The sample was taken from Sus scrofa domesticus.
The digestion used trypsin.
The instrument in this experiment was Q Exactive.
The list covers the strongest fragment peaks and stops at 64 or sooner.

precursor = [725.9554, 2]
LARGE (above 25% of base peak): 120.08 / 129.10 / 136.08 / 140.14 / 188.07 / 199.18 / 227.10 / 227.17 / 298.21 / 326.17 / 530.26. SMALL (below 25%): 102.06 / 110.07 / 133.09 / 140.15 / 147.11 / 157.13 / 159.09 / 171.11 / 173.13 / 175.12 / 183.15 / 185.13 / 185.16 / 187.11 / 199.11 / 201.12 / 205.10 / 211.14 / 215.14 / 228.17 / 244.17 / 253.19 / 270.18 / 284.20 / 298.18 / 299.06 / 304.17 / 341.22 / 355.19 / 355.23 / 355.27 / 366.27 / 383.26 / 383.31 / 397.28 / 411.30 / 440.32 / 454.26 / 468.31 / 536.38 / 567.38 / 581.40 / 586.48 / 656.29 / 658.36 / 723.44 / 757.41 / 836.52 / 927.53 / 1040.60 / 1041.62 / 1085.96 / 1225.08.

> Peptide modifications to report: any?
No, there is none to report.

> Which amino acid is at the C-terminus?
W (tryptophan).

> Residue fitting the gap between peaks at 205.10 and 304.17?
The spacing of 99.07 matches valine (V), whose residue mass is 99.07.

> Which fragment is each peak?
205.10 y1 +W, 304.17 y2 +V, 530.26 y4 +PE, 658.36 y5 +K, 927.53 y8 +GLV, 227.17 b2 +IL, 298.21 b3 +A, 411.30 b4 +L, 581.40 b6 +LG, 199.18 a2, 270.18 int. GLV, 284.20 int. LLG, 326.17 int. PEV, 355.19 int. KPE, 355.23 int. ALLG, 397.28 int. LLGL, 102.06 immonium E, 159.09 immonium W

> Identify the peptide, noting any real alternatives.
ILALLGLVKPEVW
Confidence in the match: 99%

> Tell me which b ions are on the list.
b2, b3, b4 and b6.

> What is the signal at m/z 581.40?
The ion b6 gives the peak at m/z 581.40; it corresponds to the first 6 residues (ILALLG), charge 1+.

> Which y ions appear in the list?
y1, y2, y4, y5 and y8.